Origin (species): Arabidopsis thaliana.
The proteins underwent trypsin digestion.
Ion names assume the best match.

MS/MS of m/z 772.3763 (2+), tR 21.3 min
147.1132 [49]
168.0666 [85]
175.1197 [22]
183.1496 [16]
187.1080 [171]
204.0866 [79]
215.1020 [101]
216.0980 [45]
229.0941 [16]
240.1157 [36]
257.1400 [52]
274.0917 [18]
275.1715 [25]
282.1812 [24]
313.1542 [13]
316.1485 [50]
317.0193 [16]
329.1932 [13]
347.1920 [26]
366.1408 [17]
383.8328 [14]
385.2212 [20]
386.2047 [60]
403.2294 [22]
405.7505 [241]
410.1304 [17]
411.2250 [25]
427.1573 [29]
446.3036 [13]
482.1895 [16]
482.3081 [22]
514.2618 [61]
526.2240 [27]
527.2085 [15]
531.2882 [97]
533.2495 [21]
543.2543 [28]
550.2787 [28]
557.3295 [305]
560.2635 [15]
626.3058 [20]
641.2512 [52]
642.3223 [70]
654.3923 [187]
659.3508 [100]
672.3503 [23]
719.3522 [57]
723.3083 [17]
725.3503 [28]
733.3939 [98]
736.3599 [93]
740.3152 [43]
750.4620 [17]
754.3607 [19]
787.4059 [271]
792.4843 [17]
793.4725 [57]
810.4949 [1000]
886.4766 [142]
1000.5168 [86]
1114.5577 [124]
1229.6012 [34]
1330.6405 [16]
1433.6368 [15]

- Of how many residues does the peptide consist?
  Residues: 13.

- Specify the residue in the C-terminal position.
  Lysine, i.e. K.

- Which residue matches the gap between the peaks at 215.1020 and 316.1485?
  The residue mass of threonine (T) is 101.0477, which matches the gap of 101.0465.

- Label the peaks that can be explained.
  y1 = 147.1132 | y2 = 275.1715 | y3 = 403.2294 | y4 = 531.2882 | y5 = 659.3508 | y6 = 787.4059 | y7 = 886.4766 | y8 = 1000.5168 | y9 = 1114.5577 | b2 = 215.1020 | b3 = 316.1485 | y3-18 = 385.2212 | y3-17 = 386.2047 | y4-17 = 514.2618 | y5-17 = 642.3223 | b5-18 = 526.2240 | b5-17 = 527.2085 | b6-17 = 641.2512 | b7-17 = 740.3152 | a2 = 187.1080

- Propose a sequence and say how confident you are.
  DVTNNNVQQQQQK, 0.99

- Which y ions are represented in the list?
  y1, y2, y3, y4, y5, y6, y7, y8 and y9.